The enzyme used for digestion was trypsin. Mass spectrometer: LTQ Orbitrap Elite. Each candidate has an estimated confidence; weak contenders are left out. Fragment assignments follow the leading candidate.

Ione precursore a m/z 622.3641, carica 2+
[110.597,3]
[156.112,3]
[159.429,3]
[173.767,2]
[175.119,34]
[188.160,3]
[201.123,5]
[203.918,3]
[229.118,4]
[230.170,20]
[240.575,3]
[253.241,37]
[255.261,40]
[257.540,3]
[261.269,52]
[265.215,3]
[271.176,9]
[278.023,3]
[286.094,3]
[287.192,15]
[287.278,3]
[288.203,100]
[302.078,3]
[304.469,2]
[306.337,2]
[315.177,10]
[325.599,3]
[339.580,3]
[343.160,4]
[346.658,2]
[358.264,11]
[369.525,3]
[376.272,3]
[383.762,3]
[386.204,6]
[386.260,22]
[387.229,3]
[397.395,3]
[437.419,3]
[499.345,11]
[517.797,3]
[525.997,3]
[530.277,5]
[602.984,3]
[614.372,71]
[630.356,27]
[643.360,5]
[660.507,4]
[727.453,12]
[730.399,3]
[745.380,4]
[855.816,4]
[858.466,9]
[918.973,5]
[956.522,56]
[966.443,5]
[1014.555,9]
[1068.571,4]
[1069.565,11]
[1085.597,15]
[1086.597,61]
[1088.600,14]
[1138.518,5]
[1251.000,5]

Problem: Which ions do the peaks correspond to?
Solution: 175.12 -> y1, 288.20 -> y2, 630.36 -> y5, 745.38 -> y6, 858.47 -> y7, 287.19 -> b1, 386.26 -> b2, 499.35 -> b3, 614.37 -> b4, 727.45 -> b5, 956.52 -> b7, 271.18 -> y2-NH3, 386.20 -> y3-NH3, 358.26 -> a2, 201.12 -> int ID-CO, 229.12 -> int ID, 343.16 -> int DIN, 230.17 -> tag ion

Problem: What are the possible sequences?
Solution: (+229.16)-GVIDINDLR, 99%

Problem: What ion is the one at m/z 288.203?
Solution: Peak m/z 288.203 -> y2: the last 2 residues (LR), charge 1+.

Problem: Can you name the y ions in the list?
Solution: y1, y2, y5, y6 and y7.

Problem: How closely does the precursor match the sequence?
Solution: Compared with the calculated m/z (622.3640), the error amounts to +0.1 ppm.